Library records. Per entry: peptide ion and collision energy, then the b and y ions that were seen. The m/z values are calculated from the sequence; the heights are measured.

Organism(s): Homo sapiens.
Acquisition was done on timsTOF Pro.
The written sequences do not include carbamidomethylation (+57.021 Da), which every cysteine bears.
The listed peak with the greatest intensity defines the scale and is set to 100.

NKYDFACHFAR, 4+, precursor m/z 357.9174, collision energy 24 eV
246.16	59	y2
265.65	100	y4++
393.22	48	y3
530.28	35	y4
690.31	17	y5
761.35	22	y6

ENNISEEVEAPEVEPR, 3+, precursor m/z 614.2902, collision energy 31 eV
272.17	44	y2
358.14	34	b3
363.69	100	y6++
399.21	50	y7++
401.21	50	y3
471.22	48	b4
500.28	63	y4
558.25	84	b5
629.33	74	y5
687.29	46	b6
726.38	57	y6
797.42	58	y7
816.34	26	b7
915.41	49	b8
926.46	43	y8
1044.45	12	b9
1115.49	11	b10

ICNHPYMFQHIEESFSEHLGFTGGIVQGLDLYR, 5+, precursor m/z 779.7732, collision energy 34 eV
451.27	42	y3
566.29	95	y4
664.79	62	b10++
679.38	29	y5
736.40	62	y6
864.46	100	y7
916.38	39	b7
963.53	48	y8
1063.45	61	b8
1191.51	54	b9

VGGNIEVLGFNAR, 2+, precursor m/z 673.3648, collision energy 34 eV
214.12	16	b3
328.16	34	b4
360.20	18	y3
441.25	30	b5
507.27	28	y4
564.29	100	y5
570.29	33	b6
669.36	15	b7
677.37	83	y6
776.44	72	y7
782.44	10	b8
839.46	7	b9
905.48	64	y8
1018.57	22	y9
1132.61	6	y10
1246.65	9	y12

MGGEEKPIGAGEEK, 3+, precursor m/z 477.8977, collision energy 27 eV
276.16	56	y2
405.20	32	y3
462.22	78	y4
464.76	88	y9++
529.28	62	y10++
533.26	74	y5
578.77	78	b12++
590.28	98	y6
622.31	27	y12++
632.27	53	b6
650.82	100	y13++
703.36	58	y7
800.41	31	y8
842.41	7	b8
928.51	65	y9

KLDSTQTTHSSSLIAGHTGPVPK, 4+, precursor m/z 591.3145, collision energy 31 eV
357.21	88	b3
368.21	100	y7++
432.24	69	y9++
444.25	49	b4
497.31	47	y5
550.27	35	b10++
598.36	40	y6
673.35	35	b6
675.87	56	y14++
774.40	35	b7
794.93	94	y16++
863.47	49	y9
875.45	47	b8
882.95	35	b17++

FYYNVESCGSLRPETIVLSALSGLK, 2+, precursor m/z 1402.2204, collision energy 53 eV
311.14	90	b2
317.22	54	y3
404.25	100	y4
517.33	55	y5
588.25	45	b4
675.40	80	y7
687.31	97	b5
788.49	70	y8
816.36	65	b6
887.56	67	y9
1101.69	63	y11

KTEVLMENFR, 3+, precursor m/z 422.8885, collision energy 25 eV
230.15	12	b2
322.19	26	y2
359.19	26	b3
436.23	27	y3
458.26	25	b4
565.27	100	y4
571.34	75	b5
696.31	51	y5
702.39	13	b6
809.40	20	y6

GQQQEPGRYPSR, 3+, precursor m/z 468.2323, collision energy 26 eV
416.72	19	y7++
481.25	69	y8++
522.27	33	y4
545.28	60	y9++
609.30	100	y10++

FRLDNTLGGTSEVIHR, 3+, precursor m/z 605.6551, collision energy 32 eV
312.18	32	y2
374.19	59	b6++
425.26	69	y3
430.73	100	b7++
449.74	76	y8++
459.25	13	b8++
524.33	49	y4
532.29	22	b4
534.79	57	y10++
646.32	31	b12++
646.33	40	b5
653.37	61	y5
740.40	42	y6
747.38	84	b6
841.45	29	y7
860.46	28	b7
898.47	19	y8
917.48	10	b8
955.50	6	y9
1068.58	14	y10

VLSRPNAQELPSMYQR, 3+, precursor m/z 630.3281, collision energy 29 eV
369.72	28	b7++
391.19	44	y6++
433.75	35	b8++
447.73	59	y7++
456.29	17	b4
466.24	13	y3
498.27	61	b9++
553.35	20	b5
554.81	30	b10++
597.28	22	y4
667.39	16	b6
684.31	37	y5
717.35	31	y12++
738.43	18	b7
781.37	100	y6
795.40	35	y13++
838.91	51	y14++
866.48	24	b8
894.45	22	y7
895.45	33	y15++
995.53	49	b9
1023.49	34	y8
1108.61	11	b10

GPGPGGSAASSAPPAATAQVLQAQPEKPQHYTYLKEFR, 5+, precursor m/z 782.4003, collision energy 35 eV
322.19	56	y2
423.20	49	b6
560.30	11	y8++
581.27	47	b8
652.30	61	b9
692.41	53	y5
739.34	48	b10
741.38	100	y11++
826.37	50	b11
897.41	68	b12
918.48	59	y14++
956.52	15	y7
994.46	31	b13
1018.02	65	y16++
1138.59	65	y18++
1188.13	49	y19++